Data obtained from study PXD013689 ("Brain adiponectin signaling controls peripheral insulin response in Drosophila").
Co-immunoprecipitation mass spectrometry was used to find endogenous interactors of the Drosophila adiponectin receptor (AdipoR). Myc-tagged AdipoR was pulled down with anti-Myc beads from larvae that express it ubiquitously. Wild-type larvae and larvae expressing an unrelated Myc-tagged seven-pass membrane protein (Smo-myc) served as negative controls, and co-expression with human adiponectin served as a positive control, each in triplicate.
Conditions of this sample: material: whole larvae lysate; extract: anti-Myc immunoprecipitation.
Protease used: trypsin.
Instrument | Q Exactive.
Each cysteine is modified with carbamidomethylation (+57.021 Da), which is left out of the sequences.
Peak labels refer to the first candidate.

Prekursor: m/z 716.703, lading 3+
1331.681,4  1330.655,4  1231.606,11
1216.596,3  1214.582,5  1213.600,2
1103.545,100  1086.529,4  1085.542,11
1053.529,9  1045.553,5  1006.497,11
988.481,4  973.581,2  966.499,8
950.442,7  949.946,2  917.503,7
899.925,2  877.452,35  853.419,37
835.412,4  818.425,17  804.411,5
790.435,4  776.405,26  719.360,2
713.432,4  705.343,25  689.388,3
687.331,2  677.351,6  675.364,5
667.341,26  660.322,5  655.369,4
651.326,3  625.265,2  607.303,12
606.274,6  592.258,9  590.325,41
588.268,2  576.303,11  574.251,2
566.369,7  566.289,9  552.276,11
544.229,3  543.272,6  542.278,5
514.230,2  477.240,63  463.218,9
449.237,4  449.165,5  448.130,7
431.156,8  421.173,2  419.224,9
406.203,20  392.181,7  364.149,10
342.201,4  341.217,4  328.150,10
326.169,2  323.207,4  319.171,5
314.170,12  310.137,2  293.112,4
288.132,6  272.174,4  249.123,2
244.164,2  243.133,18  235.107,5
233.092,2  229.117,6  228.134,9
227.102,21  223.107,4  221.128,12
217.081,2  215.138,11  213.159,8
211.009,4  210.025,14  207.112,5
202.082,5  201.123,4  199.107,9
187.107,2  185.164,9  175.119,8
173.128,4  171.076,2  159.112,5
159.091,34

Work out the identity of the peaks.
175.119 is y1+; 319.171 is y3+; 406.203 is y4+; 590.325 is y6+; 776.405 is y7+; 877.452 is y8+; 1006.497 is y9+; 1103.545 is y10+; 552.276 is y10++; 1231.606 is y11+; 1330.655 is y12+; 243.133 is b2+; 314.170 is b3+; 477.240 is b4+; 606.274 is b5+; 705.343 is b6+; 818.425 is b7+; 917.503 is b8+; 1045.553 is b9+; 988.481 is y9-H2O+; 1085.542 is y10-H2O+; 1086.529 is y10-NH3+; 543.272 is y10-H2O++; 1213.600 is y11-H2O+; 1214.582 is y11-NH3+; 607.303 is y11-H2O++; 588.268 is b5-H2O+; 687.331 is b6-H2O+; 215.138 is a2+; 449.237 is a4+; 677.351 is a6+; 790.435 is a7+; 185.164 is internal-VL-CO; 199.107 is internal-PE-CO; 201.123 is internal-EV-CO; 207.112 is internal-AY-CO; 213.159 is internal-VL; 227.102 is internal-PE; 228.134 is internal-VQ; 229.117 is internal-EV; 235.107 is internal-AY; 288.132 is internal-TW; 293.112 is internal-YE; 310.137 is internal-PET-H2O; 328.150 is internal-PET; 341.217 is internal-LVQ; 342.201 is internal-EVL; 364.149 is internal-EAY; 392.181 is internal-YEV; 463.218 is internal-AYEV; 514.230 is internal-PETW; 159.091 is Imm-W

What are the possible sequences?
#1 LEAYEVLVQPETWIASSGR | 0.99

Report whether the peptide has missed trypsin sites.
No site was missed.

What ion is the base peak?
That peak, m/z 1103.545, is y10+: the last 10 residues (PETWIASSGR), charge 1+.

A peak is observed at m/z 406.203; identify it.
m/z 406.203: y4+, the last 4 residues (SSGR), charge 1+.